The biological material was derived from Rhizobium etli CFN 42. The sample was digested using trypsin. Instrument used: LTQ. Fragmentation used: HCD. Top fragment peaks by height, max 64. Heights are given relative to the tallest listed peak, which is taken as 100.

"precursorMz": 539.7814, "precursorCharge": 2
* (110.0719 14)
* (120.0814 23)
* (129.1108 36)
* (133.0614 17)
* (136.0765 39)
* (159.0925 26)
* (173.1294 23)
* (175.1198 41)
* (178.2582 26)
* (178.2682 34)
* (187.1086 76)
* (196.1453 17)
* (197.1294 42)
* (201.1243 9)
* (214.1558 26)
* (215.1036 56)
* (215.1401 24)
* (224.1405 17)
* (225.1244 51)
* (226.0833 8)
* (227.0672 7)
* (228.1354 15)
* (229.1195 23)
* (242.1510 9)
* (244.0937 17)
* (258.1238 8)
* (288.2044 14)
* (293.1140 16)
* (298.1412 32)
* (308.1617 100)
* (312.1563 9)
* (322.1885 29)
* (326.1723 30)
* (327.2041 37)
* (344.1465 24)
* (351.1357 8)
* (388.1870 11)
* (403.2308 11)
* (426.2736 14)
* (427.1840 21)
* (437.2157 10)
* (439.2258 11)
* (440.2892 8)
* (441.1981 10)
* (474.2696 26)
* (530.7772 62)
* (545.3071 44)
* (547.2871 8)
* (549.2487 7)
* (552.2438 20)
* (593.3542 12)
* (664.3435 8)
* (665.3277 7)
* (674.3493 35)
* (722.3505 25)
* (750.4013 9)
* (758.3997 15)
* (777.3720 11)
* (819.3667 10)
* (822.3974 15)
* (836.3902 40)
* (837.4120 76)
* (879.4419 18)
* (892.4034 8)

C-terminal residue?
Arginine, i.e. R.

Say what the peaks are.
175.1198 is y(1) +R, 403.2308 is y(3) +LD, 474.2696 is y(4) +A, 545.3071 is y(5) +A, 674.3493 is y(6) +E, 837.4120 is y(7) +Y, 242.1510 is b(2) +QL, 224.1405 is b(2)-H2O, 225.1244 is b(2)-NH3, 388.1870 is b(3)-NH3, 214.1558 is a(2), 530.7772 is parent-H2O++, 136.0765 is imm. Y

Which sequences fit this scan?
1. QLYEAALDR: 99%

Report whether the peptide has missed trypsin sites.
Missed sites: 0.

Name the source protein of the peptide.
Probable transcriptional regulator protein, CarD family (RHE_CH04025, Q2K317), residues 138 to 146.